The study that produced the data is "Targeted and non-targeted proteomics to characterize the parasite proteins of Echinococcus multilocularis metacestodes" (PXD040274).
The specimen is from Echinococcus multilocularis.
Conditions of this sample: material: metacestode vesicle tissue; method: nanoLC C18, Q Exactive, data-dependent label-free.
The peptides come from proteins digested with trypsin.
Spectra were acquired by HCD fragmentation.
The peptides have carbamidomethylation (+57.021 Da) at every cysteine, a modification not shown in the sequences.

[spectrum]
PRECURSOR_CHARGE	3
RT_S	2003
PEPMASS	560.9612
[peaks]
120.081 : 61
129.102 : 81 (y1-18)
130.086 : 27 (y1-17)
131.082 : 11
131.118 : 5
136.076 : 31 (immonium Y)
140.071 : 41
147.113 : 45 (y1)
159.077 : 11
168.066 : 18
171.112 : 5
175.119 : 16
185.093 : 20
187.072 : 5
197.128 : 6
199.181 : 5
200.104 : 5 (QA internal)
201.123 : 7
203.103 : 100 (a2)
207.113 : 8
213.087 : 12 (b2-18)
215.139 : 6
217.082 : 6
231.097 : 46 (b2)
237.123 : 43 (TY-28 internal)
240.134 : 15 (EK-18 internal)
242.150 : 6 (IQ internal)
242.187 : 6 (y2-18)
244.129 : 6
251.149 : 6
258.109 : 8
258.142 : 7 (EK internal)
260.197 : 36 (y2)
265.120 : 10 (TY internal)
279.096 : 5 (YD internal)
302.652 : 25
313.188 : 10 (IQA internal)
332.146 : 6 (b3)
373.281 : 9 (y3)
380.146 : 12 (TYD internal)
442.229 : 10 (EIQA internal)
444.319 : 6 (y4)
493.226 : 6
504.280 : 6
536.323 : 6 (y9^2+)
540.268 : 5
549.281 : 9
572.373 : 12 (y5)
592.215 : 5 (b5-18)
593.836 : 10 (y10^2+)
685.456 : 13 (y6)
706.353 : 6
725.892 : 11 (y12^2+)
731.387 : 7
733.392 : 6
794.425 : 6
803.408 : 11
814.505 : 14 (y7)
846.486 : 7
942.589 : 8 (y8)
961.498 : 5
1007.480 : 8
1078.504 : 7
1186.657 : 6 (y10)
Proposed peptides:
1. TETYDEKEIQAILK (prob. 99%)
Calculated monoisotopic mass: 1679.8618 Da | Intensity explained: 63% | Bond coverage: 12 of 13 | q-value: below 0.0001 | Order not fixed by the main ion series: T1-E2